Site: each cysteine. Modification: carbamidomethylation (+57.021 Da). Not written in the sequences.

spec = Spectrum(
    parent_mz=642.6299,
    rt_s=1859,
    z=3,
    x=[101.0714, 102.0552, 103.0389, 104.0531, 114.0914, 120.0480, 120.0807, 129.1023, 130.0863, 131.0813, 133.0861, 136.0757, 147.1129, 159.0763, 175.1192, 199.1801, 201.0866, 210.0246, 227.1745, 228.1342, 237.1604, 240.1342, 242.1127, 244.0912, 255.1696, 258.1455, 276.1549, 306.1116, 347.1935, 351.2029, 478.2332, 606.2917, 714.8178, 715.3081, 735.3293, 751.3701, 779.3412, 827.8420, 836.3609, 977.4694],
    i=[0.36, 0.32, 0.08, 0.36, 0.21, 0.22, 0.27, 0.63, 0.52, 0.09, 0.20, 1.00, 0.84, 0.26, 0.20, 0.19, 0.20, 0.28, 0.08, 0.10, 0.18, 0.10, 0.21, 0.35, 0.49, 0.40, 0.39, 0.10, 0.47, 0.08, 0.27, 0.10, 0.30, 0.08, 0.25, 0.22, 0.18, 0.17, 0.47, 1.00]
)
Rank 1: [Formyl]-ILNEMRDQYEQMAEK (0.80)
Ions assigned:
y1 +K: 147.1129
y2 +E: 276.1549
y3 +A: 347.1935
y4 +M: 478.2332
y5 +Q: 606.2917
y6 +E: 735.3293
y11^2+: 714.8178
y12^2+ +E: 779.3412
y13^2+ +N: 836.3609
b2 +[Formyl]-IL: 255.1696
y1-H2O: 129.1023
y1-NH3: 130.0863
y2-H2O: 258.1455
y13-NH3^2+: 827.8420
b2-H2O: 237.1604
b3-H2O: 351.2029
a1: 114.0914
a2: 227.1745
int(AE): 201.0866
int(LN): 228.1342
int(NE): 244.0912
Imm-Q: 101.0714
Imm-E: 102.0552
Imm-M: 104.0531
Imm-Y: 136.0757

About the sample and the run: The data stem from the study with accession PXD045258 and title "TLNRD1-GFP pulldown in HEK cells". The sample material stems from Homo sapiens. The sample: strain: HEK293T; material: cell lysate; genotype: transient expression of GFP; treatment: GFP bait (control); medium: DMEM with 10% fetal bovine serum; extract: GFP-Trap pulldown. For digestion, trypsin was used. Recorded with HCD fragmentation (instrument: Orbitrap Fusion Lumos).